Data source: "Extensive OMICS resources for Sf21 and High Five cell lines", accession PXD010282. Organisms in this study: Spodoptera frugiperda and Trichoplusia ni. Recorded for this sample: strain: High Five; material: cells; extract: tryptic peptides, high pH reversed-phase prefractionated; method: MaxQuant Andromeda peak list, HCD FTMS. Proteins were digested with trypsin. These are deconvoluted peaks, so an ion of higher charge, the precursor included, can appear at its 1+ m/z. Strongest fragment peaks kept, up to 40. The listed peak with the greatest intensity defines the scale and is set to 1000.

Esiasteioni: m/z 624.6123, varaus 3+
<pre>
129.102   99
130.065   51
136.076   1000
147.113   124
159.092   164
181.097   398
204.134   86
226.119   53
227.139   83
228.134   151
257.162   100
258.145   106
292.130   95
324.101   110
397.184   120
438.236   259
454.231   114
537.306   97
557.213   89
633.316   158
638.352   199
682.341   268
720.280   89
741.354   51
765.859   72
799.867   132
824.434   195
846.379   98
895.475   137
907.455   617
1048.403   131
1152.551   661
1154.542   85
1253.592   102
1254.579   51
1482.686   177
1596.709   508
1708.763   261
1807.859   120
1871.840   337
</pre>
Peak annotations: 147.113 y1 +K, 438.236 y3 +YQ, 537.306 y4 +V, 638.352 y5 +T, 824.434 y6 +W, 895.475 y7 +A, 1152.551 y9 +PC[Carbamidomethyl], 1253.592 y10 +T, 1708.763 y14, 324.101 b2 +YC[Carbamidomethyl], 720.280 b6, 1048.403 b9 +PC[Carbamidomethyl]A, 129.102 y1-H2O, 257.162 y2-H2O, 258.145 y2-NH3, 765.859 y13-H2O(2+), 846.379 y14-NH3(2+), 292.130 int(YQ), 397.184 int(ASHT), 136.076 Imm-Y, 159.092 Imm-W
Matches: {"YC[Carbamidomethyl]ASHTPC[Carbamidomethyl]AWTVYQK": 0.99}
Mods: carbamidomethylation on C2 and carbamidomethylation on C8 | Monoisotopic mass: 1870.8131 Da | Precursor mass error: +1.1 ppm | Backbone bonds with an ion: 10 of 14 | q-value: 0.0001 | Species: Trichoplusia ni | Measured neutral mass: 1870.815 Da